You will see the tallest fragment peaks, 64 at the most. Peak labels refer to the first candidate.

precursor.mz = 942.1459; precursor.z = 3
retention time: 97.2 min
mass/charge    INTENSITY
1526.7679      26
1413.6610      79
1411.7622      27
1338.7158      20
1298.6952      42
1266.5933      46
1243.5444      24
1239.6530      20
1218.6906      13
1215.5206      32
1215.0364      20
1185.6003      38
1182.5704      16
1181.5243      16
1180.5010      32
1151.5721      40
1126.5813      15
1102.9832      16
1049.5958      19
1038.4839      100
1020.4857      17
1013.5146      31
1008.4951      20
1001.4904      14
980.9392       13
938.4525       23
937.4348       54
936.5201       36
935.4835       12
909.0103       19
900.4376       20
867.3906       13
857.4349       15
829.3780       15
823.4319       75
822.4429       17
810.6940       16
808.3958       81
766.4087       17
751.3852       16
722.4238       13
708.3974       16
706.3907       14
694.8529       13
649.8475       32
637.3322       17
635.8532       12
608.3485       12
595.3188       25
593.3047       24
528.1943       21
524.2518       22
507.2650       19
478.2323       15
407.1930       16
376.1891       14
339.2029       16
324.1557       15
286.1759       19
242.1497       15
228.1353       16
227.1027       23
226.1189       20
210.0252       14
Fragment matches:
524.25,y4
637.33,y5 +L
751.39,y6 +N
376.19,y6^2
808.40,y7 +G
937.43,y8 +E
1038.48,y9 +T
1151.57,y10 +I
1266.59,y11 +D
1413.66,y12 +F
1526.77,y13 +I
1020.49,y18^2
286.18,b3 +AIT
1185.60,b12
593.30,b12^2
1298.70,b13 +I
649.85,b13^2
1411.76,b14 +I
706.39,b14^2
935.48,b18-18^2
228.14,internal NI
Putative IDs:
1. AITPPHPASQANIIFDITEGNLRDSF [99%]
Modifications: none
Molecular formula: C126H194N34O40
Calculated mass: 2823.4192 Da
Mass error: -1.2 ppm
Intensity explained: 46%
Cleavages seen: 13 of 25
Protein: Fibulin-1 (FBLN1, P23142)
Location: 620-645
Neutral mass: 2823.416 Da

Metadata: The biological source of the sample is Homo sapiens. The sample: material: lung tissue; clinical group: adjacent non-malignant lung tissue; method: nanoLC-MS/MS, Q Exactive Plus, data-dependent, label-free. MS/MS fragmentation: HCD.